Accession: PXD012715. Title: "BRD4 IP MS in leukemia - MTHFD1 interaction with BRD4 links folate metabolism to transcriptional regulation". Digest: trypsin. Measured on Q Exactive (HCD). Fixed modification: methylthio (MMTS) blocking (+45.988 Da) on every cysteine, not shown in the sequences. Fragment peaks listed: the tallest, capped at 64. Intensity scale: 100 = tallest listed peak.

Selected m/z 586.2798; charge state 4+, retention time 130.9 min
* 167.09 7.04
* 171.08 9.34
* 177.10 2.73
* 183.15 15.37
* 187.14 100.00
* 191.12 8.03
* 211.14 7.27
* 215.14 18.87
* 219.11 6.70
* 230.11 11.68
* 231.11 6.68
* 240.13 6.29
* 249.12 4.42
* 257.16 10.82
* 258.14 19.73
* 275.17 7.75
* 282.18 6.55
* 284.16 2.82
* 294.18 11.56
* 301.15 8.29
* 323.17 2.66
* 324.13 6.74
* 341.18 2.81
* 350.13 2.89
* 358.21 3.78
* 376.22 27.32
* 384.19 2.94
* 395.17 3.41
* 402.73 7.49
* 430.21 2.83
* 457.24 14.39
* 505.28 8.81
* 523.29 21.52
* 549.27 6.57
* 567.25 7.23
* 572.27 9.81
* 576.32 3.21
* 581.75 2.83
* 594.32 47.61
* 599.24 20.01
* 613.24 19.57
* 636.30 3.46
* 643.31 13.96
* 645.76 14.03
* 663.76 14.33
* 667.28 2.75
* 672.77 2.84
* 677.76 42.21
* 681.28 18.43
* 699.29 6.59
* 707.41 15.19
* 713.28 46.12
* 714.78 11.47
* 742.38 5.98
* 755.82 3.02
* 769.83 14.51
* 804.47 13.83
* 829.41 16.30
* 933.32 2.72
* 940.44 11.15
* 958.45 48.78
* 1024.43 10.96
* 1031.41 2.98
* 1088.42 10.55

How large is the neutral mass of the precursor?
With 1.00728 as the proton mass, (m/z − 1.00728) × 4 = 2341.090 Da.

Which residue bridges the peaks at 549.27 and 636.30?
The gap amounts to 87.03; the matching residue is serine (S) at residue mass 87.03.

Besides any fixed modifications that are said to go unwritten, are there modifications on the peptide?
Yes. Modification(s): oxidation on M8.

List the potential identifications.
{"KGDTFSCM[+15.9949]VGHEALPLAFTQK": 0.99}

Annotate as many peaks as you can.
183.15 is LP-CO internal; 191.12 is AF-CO internal; 211.14 is LP internal; 219.11 is AF internal; 230.11 is TQ internal; 231.11 is TF-H2O internal; 249.12 is TF internal; 257.16 is y2-H2O; 258.14 is y2-NH3; 275.17 is y2; 282.18 is ALP internal; 301.15 is b3; 324.13 is GHE internal; 358.21 is y3-H2O; 376.22 is y3; 384.19 is b4-H2O; 395.17 is GHEA internal; 402.73 is y7^2; 505.28 is y4-H2O; 523.29 is y4; 549.27 is b5; 576.32 is y5-H2O; 594.32 is y5; 613.24 is b11^2; 636.30 is b6; 677.76 is b12^2; 707.41 is y6; 713.28 is b13^2; 769.83 is b14^2; 804.47 is y7; 1088.42 is b10

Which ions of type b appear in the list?
b3, b5, b6, b10, b11, b12, b13 and b14.

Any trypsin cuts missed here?
1, after K1.